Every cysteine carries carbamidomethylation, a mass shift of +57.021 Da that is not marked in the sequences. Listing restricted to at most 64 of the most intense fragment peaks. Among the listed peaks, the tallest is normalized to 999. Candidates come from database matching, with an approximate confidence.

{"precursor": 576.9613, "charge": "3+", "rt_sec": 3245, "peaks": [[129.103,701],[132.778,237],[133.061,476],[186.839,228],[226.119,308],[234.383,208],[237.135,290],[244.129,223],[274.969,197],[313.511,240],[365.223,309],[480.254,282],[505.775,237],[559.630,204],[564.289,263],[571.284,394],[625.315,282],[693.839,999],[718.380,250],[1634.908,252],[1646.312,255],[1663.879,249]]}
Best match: DKVHEFEDAARGKLN
ID confidence: probable
Lower-ranked matches: none found
Monoisotopic mass: 1727.8591 Da | Explained intensity: 50% | Bonds covered: 5 of 14 | Neutral mass: 1727.862 Da | Order not fixed by the main ion series: D1-K2, E5-D8, A9-L14
Explained peaks:
133.061	y1
226.119	b2-H2O
237.135	internal-VH
244.129	b2
365.223	y7^2
480.254	b4
571.284	precursor-NH3^3
625.315	y11^2
693.839	y12^2

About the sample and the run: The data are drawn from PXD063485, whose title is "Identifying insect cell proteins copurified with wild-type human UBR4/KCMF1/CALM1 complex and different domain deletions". Biological source: Trichoplusia ni. Proteins were cut into peptides with Asp-N. Run on Orbitrap Exploris 480, fragmented with HCD.